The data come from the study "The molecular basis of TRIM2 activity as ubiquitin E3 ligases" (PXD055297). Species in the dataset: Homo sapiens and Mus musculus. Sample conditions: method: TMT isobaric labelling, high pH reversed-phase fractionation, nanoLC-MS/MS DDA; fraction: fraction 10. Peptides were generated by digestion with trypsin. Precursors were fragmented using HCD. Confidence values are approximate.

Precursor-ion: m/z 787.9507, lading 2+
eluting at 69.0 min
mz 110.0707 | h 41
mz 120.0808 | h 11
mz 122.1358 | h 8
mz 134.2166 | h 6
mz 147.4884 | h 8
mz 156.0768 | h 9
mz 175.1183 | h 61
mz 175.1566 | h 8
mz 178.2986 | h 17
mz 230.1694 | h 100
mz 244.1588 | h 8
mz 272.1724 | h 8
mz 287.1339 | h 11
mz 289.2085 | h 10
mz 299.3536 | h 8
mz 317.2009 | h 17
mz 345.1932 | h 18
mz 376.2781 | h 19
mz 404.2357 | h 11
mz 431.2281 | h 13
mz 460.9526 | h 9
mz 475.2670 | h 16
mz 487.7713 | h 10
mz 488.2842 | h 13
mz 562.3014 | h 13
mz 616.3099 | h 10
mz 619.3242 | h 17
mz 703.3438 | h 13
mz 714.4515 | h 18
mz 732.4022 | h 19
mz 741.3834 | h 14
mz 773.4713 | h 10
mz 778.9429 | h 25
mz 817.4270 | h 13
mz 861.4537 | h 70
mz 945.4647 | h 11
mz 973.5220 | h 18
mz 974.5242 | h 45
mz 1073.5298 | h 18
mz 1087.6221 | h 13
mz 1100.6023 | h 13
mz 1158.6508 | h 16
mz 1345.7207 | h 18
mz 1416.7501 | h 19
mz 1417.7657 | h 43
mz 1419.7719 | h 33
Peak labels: 175.1183 is y(1), 488.2842 is y(4), 714.4515 is y(6), 317.2009 is b(1), 404.2357 is b(2), 475.2670 is b(3), 562.3014 is b(4), 619.3242 is b(5), 732.4022 is b(6), 861.4537 is b(7), 974.5242 is b(8), 1087.6221 is b(9), 1158.6508 is b(10), 287.1339 is y(2)-NH3, 289.2085 is a(1), 778.9429 is p-H2O 2+, 230.1694 is whole tag
Ranked matches:
#1 [TMT6plex]-SSASGIEILAIER [0.99]
Mods: a TMT 6/10/11-plex tag on the N-terminus | Elemental formula: C65[13C]4H120N17[15N]O23 | Mass error: -0.6 ppm | Explained intensity: 52% | Bond coverage: 11 of 12 | Residues whose order the peaks leave open: I11-E12